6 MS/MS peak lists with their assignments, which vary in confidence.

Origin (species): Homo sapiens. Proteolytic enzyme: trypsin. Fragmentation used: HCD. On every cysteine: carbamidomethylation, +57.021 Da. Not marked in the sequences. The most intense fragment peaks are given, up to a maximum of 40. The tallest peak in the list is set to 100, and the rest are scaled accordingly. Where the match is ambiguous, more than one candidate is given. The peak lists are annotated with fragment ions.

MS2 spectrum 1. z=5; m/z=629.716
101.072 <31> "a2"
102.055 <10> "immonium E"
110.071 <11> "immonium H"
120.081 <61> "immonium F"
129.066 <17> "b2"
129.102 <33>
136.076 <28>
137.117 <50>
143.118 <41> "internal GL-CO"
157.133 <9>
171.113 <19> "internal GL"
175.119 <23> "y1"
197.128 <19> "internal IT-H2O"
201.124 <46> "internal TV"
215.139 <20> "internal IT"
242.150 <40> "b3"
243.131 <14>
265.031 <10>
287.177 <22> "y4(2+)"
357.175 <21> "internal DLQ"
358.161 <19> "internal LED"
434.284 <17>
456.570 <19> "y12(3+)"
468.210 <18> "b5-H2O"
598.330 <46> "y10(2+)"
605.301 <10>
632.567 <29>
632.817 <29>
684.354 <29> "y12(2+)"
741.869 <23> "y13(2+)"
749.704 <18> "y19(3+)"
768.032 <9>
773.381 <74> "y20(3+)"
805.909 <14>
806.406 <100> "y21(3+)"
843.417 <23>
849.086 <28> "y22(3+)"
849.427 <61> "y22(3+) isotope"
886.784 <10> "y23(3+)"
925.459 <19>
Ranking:
1. AGLEDLQVAFRAFDQDGDGHITVDELRR via the M+1 peak: fairly high, 85%
2. none of these: very low, 15%

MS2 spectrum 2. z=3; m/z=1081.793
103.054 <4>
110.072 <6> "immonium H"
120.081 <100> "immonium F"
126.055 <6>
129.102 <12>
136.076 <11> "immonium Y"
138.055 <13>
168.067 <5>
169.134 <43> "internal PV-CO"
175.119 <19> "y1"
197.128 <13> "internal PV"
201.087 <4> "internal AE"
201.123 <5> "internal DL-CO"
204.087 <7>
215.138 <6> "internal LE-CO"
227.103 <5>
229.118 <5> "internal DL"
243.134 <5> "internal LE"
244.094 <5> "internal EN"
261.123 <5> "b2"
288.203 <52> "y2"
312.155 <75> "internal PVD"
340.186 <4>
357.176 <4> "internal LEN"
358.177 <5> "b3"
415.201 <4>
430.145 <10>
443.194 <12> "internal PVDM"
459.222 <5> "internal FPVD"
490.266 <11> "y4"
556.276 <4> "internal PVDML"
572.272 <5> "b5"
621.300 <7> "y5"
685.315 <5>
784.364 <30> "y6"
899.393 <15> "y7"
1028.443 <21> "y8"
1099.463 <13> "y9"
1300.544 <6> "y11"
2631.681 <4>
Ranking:
1. [Acetyl]-AFPVDMLENCSHEELENSAEDYMSDLR: fairly high, 90%

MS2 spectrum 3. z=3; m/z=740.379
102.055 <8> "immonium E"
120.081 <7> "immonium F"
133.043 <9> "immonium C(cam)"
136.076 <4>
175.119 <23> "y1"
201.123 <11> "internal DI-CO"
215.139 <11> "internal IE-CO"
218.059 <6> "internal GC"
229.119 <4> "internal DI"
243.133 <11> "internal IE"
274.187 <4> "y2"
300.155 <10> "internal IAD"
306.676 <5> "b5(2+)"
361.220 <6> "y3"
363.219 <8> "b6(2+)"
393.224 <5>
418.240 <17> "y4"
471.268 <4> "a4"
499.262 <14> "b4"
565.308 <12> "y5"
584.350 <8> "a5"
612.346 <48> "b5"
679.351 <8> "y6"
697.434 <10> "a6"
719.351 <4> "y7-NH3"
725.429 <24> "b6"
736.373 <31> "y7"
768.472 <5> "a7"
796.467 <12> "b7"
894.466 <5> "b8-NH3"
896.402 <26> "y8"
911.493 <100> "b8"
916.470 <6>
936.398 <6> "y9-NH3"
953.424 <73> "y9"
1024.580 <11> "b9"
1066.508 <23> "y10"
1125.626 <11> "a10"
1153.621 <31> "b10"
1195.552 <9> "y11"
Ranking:
1. RDNLLIADIELGCGNFGSVR: high, 99%

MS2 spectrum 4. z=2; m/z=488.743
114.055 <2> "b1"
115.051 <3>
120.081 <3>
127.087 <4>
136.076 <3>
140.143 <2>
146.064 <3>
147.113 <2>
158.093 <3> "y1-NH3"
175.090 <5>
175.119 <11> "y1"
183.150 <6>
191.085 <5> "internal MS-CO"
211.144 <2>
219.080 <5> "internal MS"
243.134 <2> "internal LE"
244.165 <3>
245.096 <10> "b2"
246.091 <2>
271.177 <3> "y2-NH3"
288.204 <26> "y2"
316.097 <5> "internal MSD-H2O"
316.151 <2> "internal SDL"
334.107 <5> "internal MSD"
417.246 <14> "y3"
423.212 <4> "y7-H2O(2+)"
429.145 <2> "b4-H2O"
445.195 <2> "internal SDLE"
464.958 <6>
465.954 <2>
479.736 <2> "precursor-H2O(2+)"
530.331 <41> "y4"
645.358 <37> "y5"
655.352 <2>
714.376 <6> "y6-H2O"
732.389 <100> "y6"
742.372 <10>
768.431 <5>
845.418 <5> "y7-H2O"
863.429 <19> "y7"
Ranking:
1. [Acetyl]-AMSDLELR: high, 99%

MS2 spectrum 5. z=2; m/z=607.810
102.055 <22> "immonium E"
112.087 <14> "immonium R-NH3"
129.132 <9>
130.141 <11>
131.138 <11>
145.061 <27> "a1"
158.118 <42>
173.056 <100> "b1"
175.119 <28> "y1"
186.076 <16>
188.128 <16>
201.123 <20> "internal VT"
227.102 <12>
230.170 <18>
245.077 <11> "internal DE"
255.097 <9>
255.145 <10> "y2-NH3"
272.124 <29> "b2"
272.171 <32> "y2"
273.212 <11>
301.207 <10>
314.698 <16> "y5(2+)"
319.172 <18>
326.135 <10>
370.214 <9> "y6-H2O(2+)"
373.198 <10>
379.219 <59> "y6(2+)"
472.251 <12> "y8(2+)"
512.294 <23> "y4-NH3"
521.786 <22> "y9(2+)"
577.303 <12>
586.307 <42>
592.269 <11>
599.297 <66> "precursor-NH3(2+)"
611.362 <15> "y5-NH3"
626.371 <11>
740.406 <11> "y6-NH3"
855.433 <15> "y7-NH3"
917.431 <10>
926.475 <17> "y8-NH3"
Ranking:
1. [Carbamyl]-EVADEVTRPR: high, 99%

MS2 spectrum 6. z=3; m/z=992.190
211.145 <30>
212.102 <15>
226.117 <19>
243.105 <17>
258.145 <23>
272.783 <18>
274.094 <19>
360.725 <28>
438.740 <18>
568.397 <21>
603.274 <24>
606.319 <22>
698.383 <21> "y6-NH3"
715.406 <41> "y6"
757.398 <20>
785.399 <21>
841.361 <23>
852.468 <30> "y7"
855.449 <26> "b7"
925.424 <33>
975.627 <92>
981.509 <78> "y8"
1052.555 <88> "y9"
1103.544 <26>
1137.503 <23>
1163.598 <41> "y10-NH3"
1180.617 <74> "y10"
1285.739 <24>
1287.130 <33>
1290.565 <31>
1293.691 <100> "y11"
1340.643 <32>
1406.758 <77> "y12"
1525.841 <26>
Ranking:
1. KLEDQLQGGQLEEVILQAEHELNLAR via the M+1 peak: medium, 65%
2. KLEDQLQGGQ[Deamidated]LEEVILQAEHELNLAR: very low, 15%
3. none of these: very low, 20%
A deamidated peptide is hard to tell from a heavier isotope of the unmodified one.